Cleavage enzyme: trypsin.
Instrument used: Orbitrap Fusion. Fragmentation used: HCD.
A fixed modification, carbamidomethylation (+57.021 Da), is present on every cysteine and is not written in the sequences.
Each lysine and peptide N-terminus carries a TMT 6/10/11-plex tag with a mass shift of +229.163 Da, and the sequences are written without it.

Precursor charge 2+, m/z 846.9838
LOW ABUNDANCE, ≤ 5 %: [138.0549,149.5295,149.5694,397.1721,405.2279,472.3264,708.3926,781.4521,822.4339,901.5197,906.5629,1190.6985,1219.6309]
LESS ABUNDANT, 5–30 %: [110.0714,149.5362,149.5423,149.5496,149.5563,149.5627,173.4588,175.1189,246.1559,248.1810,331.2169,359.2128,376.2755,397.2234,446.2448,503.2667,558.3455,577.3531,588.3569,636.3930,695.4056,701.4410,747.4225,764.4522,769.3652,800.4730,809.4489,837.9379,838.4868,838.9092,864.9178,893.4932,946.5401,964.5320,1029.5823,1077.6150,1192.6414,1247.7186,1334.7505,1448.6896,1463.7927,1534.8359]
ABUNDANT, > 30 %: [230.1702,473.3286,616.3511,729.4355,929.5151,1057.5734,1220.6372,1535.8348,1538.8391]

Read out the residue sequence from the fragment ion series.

In neutral form, the 2+ precursor at m/z 846.9838 has a mass of 1691.953 Da.

y series, C-terminal residue first, counted from water plus a proton (19.018):
y1 376.2755: +357.2577 = K(+229.16)
y2 473.3286: +97.0531 = P
y3 636.3930: +163.0644 = Y
y4 764.4522: +128.0592 = Q
y5 893.4932: +129.0410 = E
y6 964.5320: +71.0388 = A
y7 1077.6150: +113.0830 = L/I
y8 1190.6985: +113.0835 = L/I
y9 1247.7186: +57.0201 = G
y10 1334.7505: +87.0319 = S
MH+ minus the last y ion: 358.21 = E with the terminal +229.16

b ladder, starting at 1.007 for a proton, read from the N-terminus:
b1 359.2128: +358.2055 = E with the terminal +229.16
b2 446.2448: +87.0320 = S
b3 503.2667: +57.0219 = G
b4 616.3511: +113.0844 = L/I
b5 729.4355: +113.0844 = L/I
b6 800.4730: +71.0375 = A
b7 929.5151: +129.0421 = E
b8 1057.5734: +128.0583 = Q
b9 1220.6372: +163.0638 = Y
Between the last b ion and the whole peptide (MH+ - H2O): 454.31 = a gap (could be K(+229.16) + P, in either order)

The peptide assignment is ESGLLAEQYPK, for which the calculated mass is 1691.950 Da. Note that the steps do not separate L from I.

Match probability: 99%
Assignments:
230.1702  whole tag
331.2169  a1
359.2128  b1
376.2755  y1
446.2448  b2
473.3286  y2
503.2667  b3
588.3569  a4
616.3511  b4
636.3930  y3
701.4410  a5
729.4355  b5
747.4225  y4-NH3
764.4522  y4
800.4730  b6
893.4932  y5
901.5197  a7
929.5151  b7
964.5320  y6
1029.5823  a8
1057.5734  b8
1077.6150  y7
1190.6985  y8
1192.6414  a9
1220.6372  b9
1247.7186  y9
1334.7505  y10